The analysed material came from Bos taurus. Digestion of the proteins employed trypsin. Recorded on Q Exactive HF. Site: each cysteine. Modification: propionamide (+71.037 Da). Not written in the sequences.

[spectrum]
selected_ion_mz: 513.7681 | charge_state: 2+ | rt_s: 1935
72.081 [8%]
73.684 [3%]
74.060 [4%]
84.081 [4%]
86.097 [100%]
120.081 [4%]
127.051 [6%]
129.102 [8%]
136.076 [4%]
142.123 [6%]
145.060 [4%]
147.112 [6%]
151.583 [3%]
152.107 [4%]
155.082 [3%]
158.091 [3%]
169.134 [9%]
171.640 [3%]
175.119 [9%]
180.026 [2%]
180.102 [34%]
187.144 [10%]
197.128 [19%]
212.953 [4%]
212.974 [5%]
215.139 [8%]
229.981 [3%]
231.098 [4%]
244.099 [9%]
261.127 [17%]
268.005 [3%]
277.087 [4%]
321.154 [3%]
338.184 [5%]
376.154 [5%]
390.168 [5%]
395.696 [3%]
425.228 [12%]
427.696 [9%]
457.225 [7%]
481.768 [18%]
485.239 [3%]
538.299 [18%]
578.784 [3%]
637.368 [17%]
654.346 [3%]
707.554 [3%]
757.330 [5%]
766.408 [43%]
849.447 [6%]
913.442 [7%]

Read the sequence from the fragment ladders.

Taking the precursor at m/z 513.7681 with its charge of 2+, we get a neutral mass of 1025.522 Da.

From the C-terminus, the y series, with water plus one proton (19.018) as its origin:
y1 175.119: +156.101 = R
y2 338.184: +163.065 = Y
y4 538.299: +200.115 = tentatively L/I + S, or T + V, order unknown
y5 637.368: +99.069 = V
y6 766.408: +129.040 = E
y7 913.442: +147.034 = M(+15.99)
Going from the last y ion to the whole peptide (MH+): 113.09 = L/I

b ladder (N-terminus first), start = proton (1.007):
b2 261.127: +260.120 = tentatively L/I + M(+15.99), or P + Y, order unknown
b3 390.168: +129.041 = E

Partial sequence: LM(ox)EV[gap 200.115]YR. Leu and Ile weigh the same, so both are written L.

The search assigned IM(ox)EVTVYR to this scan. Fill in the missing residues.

TV weighs 200.116, for the gap of 200.115.
Total: 1025.522 Da calculated, 1025.522 Da from the precursor.

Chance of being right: 99%
Fragment assignments: 72.081 is immonium V | 74.060 is immonium T | 86.097 is immonium L/I | 136.076 is immonium Y | 158.091 is y1-NH3 | 175.119 is y1 | 197.128 is b2-CH4SO | 261.127 is b2 | 277.087 is int. M(ox)E | 321.154 is y2-NH3 | 338.184 is y2 | 376.154 is int. M(ox)EV | 390.168 is b3 | 425.228 is y7-CH4SO++ | 457.225 is y7++ | 481.768 is prec-CH4SO++ | 538.299 is y4 | 637.368 is y5 | 766.408 is y6 | 849.447 is y7-CH4SO | 913.442 is y7